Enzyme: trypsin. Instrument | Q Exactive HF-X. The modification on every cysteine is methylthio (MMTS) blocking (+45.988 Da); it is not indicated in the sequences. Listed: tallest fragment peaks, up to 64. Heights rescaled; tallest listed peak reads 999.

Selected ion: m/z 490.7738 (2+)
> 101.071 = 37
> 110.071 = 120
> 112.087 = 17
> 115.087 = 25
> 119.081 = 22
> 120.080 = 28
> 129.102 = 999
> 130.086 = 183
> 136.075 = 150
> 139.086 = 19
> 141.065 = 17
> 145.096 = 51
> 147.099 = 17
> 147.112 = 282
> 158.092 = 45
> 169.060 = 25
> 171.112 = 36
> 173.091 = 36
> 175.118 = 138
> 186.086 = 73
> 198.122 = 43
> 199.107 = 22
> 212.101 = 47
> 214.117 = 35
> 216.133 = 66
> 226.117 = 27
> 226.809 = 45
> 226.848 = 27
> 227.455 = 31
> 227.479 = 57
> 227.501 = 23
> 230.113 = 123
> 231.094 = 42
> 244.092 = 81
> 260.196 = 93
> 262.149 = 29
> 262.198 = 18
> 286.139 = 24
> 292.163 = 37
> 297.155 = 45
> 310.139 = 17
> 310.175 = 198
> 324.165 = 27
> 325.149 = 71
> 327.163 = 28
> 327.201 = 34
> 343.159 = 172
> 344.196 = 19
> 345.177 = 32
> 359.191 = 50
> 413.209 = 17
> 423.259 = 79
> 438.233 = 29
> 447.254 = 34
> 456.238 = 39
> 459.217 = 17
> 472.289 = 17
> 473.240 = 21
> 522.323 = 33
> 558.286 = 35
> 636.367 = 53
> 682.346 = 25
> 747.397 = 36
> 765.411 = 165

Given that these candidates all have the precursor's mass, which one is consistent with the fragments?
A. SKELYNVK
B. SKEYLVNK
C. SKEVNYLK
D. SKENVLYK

D: SKENVLYK.

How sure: confident
Fragment annotation: 129.102 = y(1)-H2O; 130.086 = y(1)-NH3; 136.075 = immonium Y; 147.112 = y(1); 198.122 = b(2)-H2O; 199.107 = b(2)-NH3; 216.133 = b(2); 230.113 = b(4)++; 292.163 = y(2)-H2O; 310.175 = y(2); 325.149 = ENV-H2O internal; 327.163 = b(3)-H2O; 327.201 = NVL internal; 343.159 = ENV internal; 345.177 = b(3); 423.259 = y(3); 447.254 = y(7)++; 459.217 = b(4); 522.323 = y(4); 558.286 = b(5); 636.367 = y(5); 747.397 = y(6)-H2O; 765.411 = y(6)